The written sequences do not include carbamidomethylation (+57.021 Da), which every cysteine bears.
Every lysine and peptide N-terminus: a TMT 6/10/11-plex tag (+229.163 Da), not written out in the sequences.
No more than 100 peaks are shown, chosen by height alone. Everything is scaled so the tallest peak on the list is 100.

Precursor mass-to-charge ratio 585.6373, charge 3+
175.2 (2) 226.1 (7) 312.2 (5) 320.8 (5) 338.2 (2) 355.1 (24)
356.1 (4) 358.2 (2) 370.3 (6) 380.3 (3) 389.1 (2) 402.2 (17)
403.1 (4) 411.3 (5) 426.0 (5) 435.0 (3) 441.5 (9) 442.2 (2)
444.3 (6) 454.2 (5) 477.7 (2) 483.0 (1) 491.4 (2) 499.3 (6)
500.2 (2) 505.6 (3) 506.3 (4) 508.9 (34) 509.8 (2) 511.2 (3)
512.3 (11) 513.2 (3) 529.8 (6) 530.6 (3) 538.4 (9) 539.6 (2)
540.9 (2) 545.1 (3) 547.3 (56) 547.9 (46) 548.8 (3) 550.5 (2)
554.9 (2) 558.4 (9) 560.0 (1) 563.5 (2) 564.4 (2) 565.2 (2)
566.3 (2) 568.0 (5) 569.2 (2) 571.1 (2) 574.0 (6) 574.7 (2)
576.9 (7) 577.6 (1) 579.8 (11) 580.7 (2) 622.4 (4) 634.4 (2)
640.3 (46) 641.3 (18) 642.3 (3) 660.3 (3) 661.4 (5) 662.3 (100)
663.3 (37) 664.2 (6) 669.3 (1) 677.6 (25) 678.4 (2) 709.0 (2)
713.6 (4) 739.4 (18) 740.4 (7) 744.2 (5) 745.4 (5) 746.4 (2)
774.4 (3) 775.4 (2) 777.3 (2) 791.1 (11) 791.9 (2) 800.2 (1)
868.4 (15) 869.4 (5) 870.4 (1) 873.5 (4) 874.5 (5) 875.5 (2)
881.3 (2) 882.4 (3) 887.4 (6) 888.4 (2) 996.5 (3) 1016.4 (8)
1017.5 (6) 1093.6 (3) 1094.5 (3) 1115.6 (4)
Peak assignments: 312.2 y2+; 411.3 y3+; 512.3 y4+; 640.3 y6+; 739.4 y7+; 370.3 y7++; 868.4 y8+; 996.5 y9+; 1093.6 y10+; 547.3 y10++; 677.6 y12++; 402.2 b2+; 499.3 b3+; 662.3 b4+; 887.4 b6+; 1016.4 b7+; 508.9 b7++; 1115.6 b8+; 558.4 b8++; 791.1 b13++; 538.4 y10-H2O++; 579.8 prec-H2O+++; 403.1 b2+ 13C; 500.2 b3+ 13C; 513.2 y4+ 13C; 641.3 y6+ 13C; 663.3 b4+ 13C; 740.4 y7+ 13C; 888.4 b6+ 13C; 1017.5 b7+ 13C
Putative peptide: GDPYPQEVGATVHR
Certainty: near certain, 99%
Cleavages seen: 11 of 13
Measured neutral mass: 1753.890 Da
Order not shown by the fragments: G1-D2, G9-A10

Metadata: The biological source of the sample is Rattus norvegicus. Conditions of this sample: strain: Han Wistar (RjHan:WI); time: 12 weeks on diet; diet: CDAA and CSAA animals mixed in one TMT plex. Proteolytic enzyme: trypsin. Setup: Orbitrap Fusion Lumos, CID. MS2 resolution: low (0.5 m/z tolerance).